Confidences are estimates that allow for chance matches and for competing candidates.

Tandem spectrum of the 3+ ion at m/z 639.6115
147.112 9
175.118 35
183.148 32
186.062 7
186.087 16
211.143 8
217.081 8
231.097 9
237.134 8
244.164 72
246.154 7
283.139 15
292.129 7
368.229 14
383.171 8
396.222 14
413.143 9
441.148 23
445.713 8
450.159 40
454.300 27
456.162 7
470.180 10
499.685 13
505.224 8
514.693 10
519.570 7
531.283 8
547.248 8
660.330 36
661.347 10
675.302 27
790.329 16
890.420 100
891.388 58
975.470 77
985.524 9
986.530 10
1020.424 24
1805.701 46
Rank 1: VHSPSSQSSETDQENER (probable, 90%)
Modified residues: none
Calculated mass: 1915.8144 Da
Error: -0.9 ppm
Bonds covered: 7 of 16
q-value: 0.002
Protein: Msx2-interacting protein (SPEN, Q96T58)
Protein's organism: Homo sapiens
Neutral mass: 1915.813 Da
Peak labels:
147.112 9 ?
175.118 35 y1
183.148 32 ?
186.062 7 ?
186.087 16 ?
211.143 8 ?
217.081 8 ?
231.097 9 ?
237.134 8 b2
244.164 72 ?
246.154 7 ?
283.139 15 ?
292.129 7 ?
368.229 14 ?
383.171 8 ?
396.222 14 ?
413.143 9 ?
441.148 23 ?
445.713 8 ?
450.159 40 ?
454.300 27 ?
456.162 7 ?
470.180 10 ?
499.685 13 ?
505.224 8 ?
514.693 10 ?
519.570 7 ?
531.283 8 ?
547.248 8 y4
660.330 36 ?
661.347 10 ?
675.302 27 y5
790.329 16 y6
890.420 100 ?
891.388 58 y7
975.470 77 ?
985.524 9 ?
986.530 10 ?
1020.424 24 y8
1805.701 46 ?

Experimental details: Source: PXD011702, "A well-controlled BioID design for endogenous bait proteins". Species of origin: Homo sapiens. Sample details: strain: HCT116; material: cells; treatment: doxorubicin and biotin; dose: doxorubicin 1 µM; biotin 50 µM; time: 24 h; medium: McCoy's 5A with dialyzed FBS; extract: streptavidin enrichment of biotinylated proteins. Proteins were cut into peptides with trypsin. Instrument = Q Exactive. Multiply charged fragments may be listed at their singly charged m/z, since the data were charge-deconvoluted.